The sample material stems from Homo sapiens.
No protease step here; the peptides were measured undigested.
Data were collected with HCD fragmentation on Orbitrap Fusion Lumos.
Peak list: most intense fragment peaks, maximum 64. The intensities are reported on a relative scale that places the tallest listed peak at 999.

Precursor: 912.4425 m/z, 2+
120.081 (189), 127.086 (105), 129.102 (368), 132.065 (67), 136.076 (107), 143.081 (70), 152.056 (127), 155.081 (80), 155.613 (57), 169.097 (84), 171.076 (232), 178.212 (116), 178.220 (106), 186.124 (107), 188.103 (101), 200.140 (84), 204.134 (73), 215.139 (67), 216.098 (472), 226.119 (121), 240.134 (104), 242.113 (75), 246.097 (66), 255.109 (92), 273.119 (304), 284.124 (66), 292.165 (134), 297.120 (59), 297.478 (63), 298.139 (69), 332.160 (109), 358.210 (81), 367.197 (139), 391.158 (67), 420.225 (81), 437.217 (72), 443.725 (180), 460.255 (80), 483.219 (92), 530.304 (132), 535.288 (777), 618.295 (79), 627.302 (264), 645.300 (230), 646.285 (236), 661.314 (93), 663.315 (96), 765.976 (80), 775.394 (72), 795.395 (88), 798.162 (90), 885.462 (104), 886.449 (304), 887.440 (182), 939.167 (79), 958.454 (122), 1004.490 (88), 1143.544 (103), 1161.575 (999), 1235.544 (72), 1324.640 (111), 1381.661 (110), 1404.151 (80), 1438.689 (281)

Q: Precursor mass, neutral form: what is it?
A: That works out to 1822.870 Da: (m/z − 1.00728) × 2.

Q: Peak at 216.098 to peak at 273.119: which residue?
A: It works out to 57.021, which fits glycine (G) (residue mass 57.021).

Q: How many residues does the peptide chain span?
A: Residue count: 18.

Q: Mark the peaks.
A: y11 (1161.58), y5 (535.29), b2 (216.10), b3 (273.12), y14 (1438.69), int PEAITD (627.30), b7-NH3 (646.29), b7-H2O (645.30), y3 (367.20), int YK (292.17), y12 (1324.64), y13 (1381.66), int PAY (332.16), y2-H2O (186.12), immonium Y (136.08), a2 (188.10), b7 (663.32), b6-NH3 (483.22), b3-H2O (255.11), int PA (169.10), y4-H2O (420.23), int PAYK (460.26), y2 (204.13), int PEA (298.14), int IT (215.14), int DPA (284.12)

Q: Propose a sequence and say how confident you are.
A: NTGLGGYPEAITDPAYKG
Reliability: 0.99